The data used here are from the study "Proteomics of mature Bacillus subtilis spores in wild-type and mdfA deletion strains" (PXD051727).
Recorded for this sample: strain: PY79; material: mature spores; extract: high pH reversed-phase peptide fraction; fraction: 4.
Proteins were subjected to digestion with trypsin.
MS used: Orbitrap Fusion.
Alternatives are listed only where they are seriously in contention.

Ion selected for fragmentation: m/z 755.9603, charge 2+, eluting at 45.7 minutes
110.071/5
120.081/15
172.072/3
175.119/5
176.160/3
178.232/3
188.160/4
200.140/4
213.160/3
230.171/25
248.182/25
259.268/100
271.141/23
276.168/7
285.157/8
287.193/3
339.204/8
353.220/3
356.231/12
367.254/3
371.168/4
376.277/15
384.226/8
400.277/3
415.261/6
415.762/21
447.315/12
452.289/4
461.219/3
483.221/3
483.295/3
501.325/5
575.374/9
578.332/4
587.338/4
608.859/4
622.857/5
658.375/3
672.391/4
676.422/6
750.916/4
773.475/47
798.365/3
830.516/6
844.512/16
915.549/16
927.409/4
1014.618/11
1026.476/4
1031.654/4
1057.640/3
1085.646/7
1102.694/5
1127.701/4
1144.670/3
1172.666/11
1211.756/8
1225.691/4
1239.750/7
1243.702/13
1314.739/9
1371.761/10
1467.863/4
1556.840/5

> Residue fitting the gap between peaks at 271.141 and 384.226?
The gap equals 113.085 and corresponds to leucine or isoleucine (L/I), which has a residue mass of 113.084.

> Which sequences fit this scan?
VGNIIVAAPTQAK(+229.16) (confidence 0.99)

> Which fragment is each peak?
230.171 tag ion, 271.141 b3+, 285.157 int GNI, 339.204 int VAAP, 356.231 a4+, 376.277 y1+, 384.226 b4+, 447.315 y2+, 575.374 y3+, 676.422 y4+, 773.475 y5+, 844.512 y6+, 915.549 y7+, 1014.618 y8+, 1127.701 y9+

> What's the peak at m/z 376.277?
The identity of the m/z 376.277 peak is y1+: the last residue (K), charge 1+.

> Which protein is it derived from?
Uncharacterized protein YqjE (yqjE, P54542), residues 168 to 180.

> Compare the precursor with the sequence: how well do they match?
-1.4 ppm, based on a calculated m/z of 755.9614.

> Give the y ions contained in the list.
y1, y2, y3, y4, y5, y6, y7, y8 and y9.